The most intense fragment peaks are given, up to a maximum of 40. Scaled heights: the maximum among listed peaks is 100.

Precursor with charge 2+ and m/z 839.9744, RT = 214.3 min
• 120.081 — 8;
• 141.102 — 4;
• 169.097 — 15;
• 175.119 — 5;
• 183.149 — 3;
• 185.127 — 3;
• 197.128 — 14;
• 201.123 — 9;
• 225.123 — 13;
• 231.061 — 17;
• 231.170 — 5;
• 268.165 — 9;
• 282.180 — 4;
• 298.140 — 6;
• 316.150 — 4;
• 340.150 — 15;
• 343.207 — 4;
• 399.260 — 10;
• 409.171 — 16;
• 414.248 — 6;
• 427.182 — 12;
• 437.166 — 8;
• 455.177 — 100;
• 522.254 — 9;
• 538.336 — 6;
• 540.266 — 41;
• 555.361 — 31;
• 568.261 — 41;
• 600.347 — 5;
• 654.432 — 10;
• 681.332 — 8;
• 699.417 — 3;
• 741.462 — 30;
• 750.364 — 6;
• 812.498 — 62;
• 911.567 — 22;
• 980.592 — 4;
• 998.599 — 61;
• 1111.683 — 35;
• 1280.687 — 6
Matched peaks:
* 231.17 = y2
* 399.26 = y4
* 555.36 = y5
* 654.43 = y6
* 741.46 = y7
* 812.50 = y8
* 911.57 = y9
* 998.60 = y10
* 1111.68 = y11
* 225.12 = b2
* 340.15 = b3
* 455.18 = b4
* 568.26 = b5
* 1280.69 = b12
* 538.34 = y5-NH3
* 980.59 = y10-H2O
* 437.17 = b4-H2O
* 750.36 = b7-H2O
* 197.13 = a2
* 427.18 = a4
* 540.27 = a5
* 141.10 = int. PA-CO
* 169.10 = int. PA
* 201.12 = int. LS
* 231.06 = int. DD
* 268.17 = int. PAV
* 343.21 = int. SVR
* 414.25 = int. ASVR
What it could be:
  (pyro)-QIDDILSVASVRPAVL (99%)
Molecular formula: C75H127N19O24 | Calculated mass: 1677.9301 Da | Precursor error: +2.4 ppm | Explained intensity: 89% | Protein match: Aldo-keto reductase family 1 member A1 (AKR1A1, P14550) | Residues: 168-183 | Protein's organism: Homo sapiens

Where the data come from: The sample derives from Homo sapiens. The sample: material: breast tumour tissue (FFPE) spiked with super-SILAC mix. The data were collected using HCD fragmentation.